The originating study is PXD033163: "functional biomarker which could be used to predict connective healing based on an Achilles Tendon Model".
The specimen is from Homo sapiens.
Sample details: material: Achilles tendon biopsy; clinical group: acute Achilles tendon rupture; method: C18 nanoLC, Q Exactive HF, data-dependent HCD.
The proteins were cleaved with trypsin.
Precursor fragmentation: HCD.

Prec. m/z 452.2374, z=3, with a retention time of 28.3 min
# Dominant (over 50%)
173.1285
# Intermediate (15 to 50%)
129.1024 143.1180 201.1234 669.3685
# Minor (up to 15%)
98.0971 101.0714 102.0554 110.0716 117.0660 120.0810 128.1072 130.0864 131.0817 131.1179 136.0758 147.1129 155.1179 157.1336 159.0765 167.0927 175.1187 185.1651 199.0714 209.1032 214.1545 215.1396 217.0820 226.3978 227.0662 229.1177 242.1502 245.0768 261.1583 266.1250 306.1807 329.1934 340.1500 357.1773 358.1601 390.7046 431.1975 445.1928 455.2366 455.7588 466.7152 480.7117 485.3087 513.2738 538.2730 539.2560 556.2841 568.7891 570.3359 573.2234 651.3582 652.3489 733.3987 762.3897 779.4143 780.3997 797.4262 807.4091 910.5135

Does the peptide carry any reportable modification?
Yes, modified as follows: carbamidomethylation on H9.

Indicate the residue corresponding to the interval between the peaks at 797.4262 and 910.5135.
A difference of 113.0873 is observed; it matches leucine or isoleucine (L/I), residue mass 113.0841.

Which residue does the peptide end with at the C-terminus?
It is lysine (K).

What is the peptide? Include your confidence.
SLEDLQLTH[Carbamidomethyl]NK (fairly high, 90%)

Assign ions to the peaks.
101.0714 imm. Q, 102.0554 imm. E, 110.0716 imm. H, 129.1024 y_1-H2O, 130.0864 y_1-NH3, 131.0817 y_2^2, 147.1129 y_1, 173.1285 a_2, 201.1234 b_2, 214.1545 internal LQ-CO, 215.1396 internal LT, 217.0820 internal ED-CO, 227.0662 internal ED-H2O, 229.1177 internal DL, 242.1502 internal LQ, 245.0768 internal ED, 261.1583 y_2, 340.1500 internal LED-H2O, 357.1773 internal DLQ, 358.1601 internal LED, 390.7046 y_6-NH3^2, 445.1928 b_4, 455.2366 y_3, 455.7588 y_7^2, 513.2738 y_8^2, 538.2730 y_4-H2O, 539.2560 y_4-NH3, 556.2841 y_4, 568.7891 y_9-H2O^2, 651.3582 y_5-H2O, 669.3685 y_5, 779.4143 y_6-H2O, 780.3997 y_6-NH3, 797.4262 y_6, 910.5135 y_7

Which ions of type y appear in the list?
y1, y2, y3, y4, y5, y6, y7 and y8.

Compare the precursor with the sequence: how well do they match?
The computed m/z is 452.2369; the error is therefore +1.1 ppm.

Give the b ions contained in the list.
b2 and b4.